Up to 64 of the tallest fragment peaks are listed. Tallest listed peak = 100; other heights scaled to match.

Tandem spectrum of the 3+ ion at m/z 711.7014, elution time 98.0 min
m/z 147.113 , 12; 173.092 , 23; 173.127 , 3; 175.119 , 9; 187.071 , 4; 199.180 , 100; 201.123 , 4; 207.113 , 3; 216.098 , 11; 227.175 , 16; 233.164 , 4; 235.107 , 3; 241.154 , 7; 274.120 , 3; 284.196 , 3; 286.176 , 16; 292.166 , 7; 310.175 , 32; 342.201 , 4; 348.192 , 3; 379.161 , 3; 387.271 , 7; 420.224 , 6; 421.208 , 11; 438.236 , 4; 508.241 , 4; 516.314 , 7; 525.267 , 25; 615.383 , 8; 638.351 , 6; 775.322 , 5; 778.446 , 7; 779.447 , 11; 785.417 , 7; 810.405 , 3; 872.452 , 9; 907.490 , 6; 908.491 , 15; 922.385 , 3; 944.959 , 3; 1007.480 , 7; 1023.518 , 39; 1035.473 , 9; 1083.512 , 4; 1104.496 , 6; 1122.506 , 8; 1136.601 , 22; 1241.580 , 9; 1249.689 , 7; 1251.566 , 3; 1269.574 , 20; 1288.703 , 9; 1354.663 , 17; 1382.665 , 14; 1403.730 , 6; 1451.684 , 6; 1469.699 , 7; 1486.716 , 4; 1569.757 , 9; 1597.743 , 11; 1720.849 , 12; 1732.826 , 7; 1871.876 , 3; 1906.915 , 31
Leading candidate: LIGETSEDRFLSFISQYK
Assignment confidence: 99%
Formula: C97H149N23O31
Theoretical neutral mass: 2132.0790 Da
Explained intensity: 50%
Species: Priestia megaterium
Measured neutral mass: 2132.082 Da
Stretches of unproven order: S6-E7, R9-L11
Peaks accounted for:
m/z 147.113 , 12 = y(1); 173.092 , 23 = unknown; 173.127 , 3 = LS-28 internal; 175.119 , 9 = unknown; 187.071 , 4 = GE internal; 199.180 , 100 = a(2); 201.123 , 4 = LS internal; 207.113 , 3 = SF-28 internal; 216.098 , 11 = SQ internal; 227.175 , 16 = b(2); 233.164 , 4 = unknown; 235.107 , 3 = SF internal; 241.154 , 7 = unknown; 274.120 , 3 = unknown; 284.196 , 3 = b(3); 286.176 , 16 = unknown; 292.166 , 7 = y(2)-18; 310.175 , 32 = y(2); 342.201 , 4 = unknown; 348.192 , 3 = FLS internal; 379.161 , 3 = SQY internal; 387.271 , 7 = unknown; 420.224 , 6 = y(3)-18; 421.208 , 11 = y(3)-17; 438.236 , 4 = y(3); 508.241 , 4 = y(4)-17; 516.314 , 7 = unknown; 525.267 , 25 = y(4); 615.383 , 8 = unknown; 638.351 , 6 = y(5); 775.322 , 5 = unknown; 778.446 , 7 = unknown; 779.447 , 11 = unknown; 785.417 , 7 = y(6); 810.405 , 3 = y(13)^2; 872.452 , 9 = y(7); 907.490 , 6 = unknown; 908.491 , 15 = unknown; 922.385 , 3 = unknown; 944.959 , 3 = y(16)-18^2; 1007.480 , 7 = unknown; 1023.518 , 39 = unknown; 1035.473 , 9 = unknown; 1083.512 , 4 = unknown; 1104.496 , 6 = unknown; 1122.506 , 8 = unknown; 1136.601 , 22 = unknown; 1241.580 , 9 = unknown; 1249.689 , 7 = unknown; 1251.566 , 3 = unknown; 1269.574 , 20 = unknown; 1288.703 , 9 = y(10); 1354.663 , 17 = unknown; 1382.665 , 14 = unknown; 1403.730 , 6 = y(11); 1451.684 , 6 = unknown; 1469.699 , 7 = unknown; 1486.716 , 4 = unknown; 1569.757 , 9 = unknown; 1597.743 , 11 = unknown; 1720.849 , 12 = y(14); 1732.826 , 7 = unknown; 1871.876 , 3 = unknown; 1906.915 , 31 = y(16)

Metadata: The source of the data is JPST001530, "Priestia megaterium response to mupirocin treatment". Species of origin: Priestia megaterium NBRC 15308 = ATCC 14581. Recorded for this sample: strain: NBRC 15308 (ATCC 14581). The protein sample was treated with trypsin for digestion. Acquisition instrument: Q Exactive.